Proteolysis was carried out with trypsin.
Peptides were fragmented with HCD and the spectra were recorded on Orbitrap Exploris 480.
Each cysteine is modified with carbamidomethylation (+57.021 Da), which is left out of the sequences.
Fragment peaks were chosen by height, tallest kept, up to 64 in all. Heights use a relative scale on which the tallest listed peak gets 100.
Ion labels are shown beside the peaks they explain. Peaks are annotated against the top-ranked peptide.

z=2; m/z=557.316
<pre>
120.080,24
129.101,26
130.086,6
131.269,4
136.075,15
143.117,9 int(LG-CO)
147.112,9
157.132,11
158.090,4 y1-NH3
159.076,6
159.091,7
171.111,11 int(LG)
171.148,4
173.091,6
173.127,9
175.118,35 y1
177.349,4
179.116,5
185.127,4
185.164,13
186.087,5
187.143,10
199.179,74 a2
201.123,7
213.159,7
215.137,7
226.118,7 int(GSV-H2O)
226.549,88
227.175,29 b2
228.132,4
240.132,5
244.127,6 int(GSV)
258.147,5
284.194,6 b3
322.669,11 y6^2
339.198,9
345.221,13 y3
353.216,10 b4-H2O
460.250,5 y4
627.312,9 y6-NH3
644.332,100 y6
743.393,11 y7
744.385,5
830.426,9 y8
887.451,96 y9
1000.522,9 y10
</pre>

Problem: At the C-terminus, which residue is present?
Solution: It is arginine (R).

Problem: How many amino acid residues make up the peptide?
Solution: A total of 11 residues.

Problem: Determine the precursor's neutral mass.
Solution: Multiplying (m/z − 1.00728) by 2 gives a neutral mass of 1112.617 Da.

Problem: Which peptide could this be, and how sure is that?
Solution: LLGSVPSDVAR (high, 99%)